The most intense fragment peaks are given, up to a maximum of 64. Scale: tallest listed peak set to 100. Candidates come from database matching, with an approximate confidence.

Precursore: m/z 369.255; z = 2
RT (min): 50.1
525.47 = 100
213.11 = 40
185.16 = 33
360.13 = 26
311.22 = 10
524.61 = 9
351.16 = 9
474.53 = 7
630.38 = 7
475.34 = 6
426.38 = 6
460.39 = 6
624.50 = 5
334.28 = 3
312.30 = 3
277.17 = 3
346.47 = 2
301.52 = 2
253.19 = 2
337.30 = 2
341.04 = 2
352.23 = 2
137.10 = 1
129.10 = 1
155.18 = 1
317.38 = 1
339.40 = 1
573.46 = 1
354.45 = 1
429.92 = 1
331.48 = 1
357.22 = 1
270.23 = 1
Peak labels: [(155.18, "y1"), (185.16, "a2"), (213.11, "b2"), (312.30, "b3"), (360.13, "prec-H2O^2"), (426.38, "y4"), (525.47, "y5"), (624.50, "y6")]
Peptide: LVVSIAK[Label:13C(6)15N(2)] - very high
Modified residues: a heavy SILAC label on K7; Matched intensity: 72%; Source protein: RNA polymerase sigma factor SigA (sigA, P0A0I8); Species: Staphylococcus aureus; Stretches of unproven order: S4-A6

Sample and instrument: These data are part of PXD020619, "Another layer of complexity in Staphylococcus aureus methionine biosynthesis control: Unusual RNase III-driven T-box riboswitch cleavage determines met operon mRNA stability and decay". The sample material stems from Staphylococcus aureus subsp. aureus str. Newman. The proteins had been digested by trypsin. The data were collected using CID fragmentation. Expect fragment mass errors of up to 0.5 m/z.